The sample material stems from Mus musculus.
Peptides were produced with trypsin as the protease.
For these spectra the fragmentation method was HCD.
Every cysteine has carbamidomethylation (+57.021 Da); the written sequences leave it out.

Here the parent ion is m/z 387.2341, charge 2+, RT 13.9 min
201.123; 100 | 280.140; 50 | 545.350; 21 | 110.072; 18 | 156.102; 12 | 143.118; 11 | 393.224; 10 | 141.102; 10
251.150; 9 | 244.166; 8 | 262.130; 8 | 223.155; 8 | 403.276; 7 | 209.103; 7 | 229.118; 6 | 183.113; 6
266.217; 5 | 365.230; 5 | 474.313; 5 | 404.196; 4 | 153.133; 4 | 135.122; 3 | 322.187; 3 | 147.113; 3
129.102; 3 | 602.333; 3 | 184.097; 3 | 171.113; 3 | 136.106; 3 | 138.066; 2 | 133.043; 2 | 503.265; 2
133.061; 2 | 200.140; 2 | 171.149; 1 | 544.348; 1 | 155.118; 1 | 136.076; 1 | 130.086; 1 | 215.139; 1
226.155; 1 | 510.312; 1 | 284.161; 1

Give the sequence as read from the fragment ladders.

At charge 2+, a precursor m/z of 387.2341 gives a neutral mass of 772.454 Da.

y series from the C-terminal end, starting value H2O + H+ (19.018):
y1 153.133: +134.115 = K(+6.02)
y2 266.217: +113.084 = L/I
y3 403.276: +137.059 = H
y4 474.313: +71.037 = A
y5 545.350: +71.037 = A
Step from the final y ion to the whole peptide (MH+): 228.11 = a gap consistent with D + L/I, or E + V, or M + P

These singly charged ions give only part of the sequence: (228.11 Da)AAHLK[+6.0201]. L is written for L/I.

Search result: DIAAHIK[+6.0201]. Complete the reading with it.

DI weighs 228.111, for the gap of 228.11.
Calculated mass 772.454 Da; observed 772.454 Da.

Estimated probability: 99%
Fragment ions:
- y1, 153.13
- y2, 266.22
- y3, 403.28
- y4, 474.31
- y5, 545.35
- b2, 229.12
- y1-H2O, 135.12
- y1-NH3, 136.11
- a2, 201.12
- AH internal, 209.10
- HI-CO internal, 223.16
- HI internal, 251.15
- AAH internal, 280.14
- AHI internal, 322.19
- IAAH internal, 393.22
- H immonium, 110.07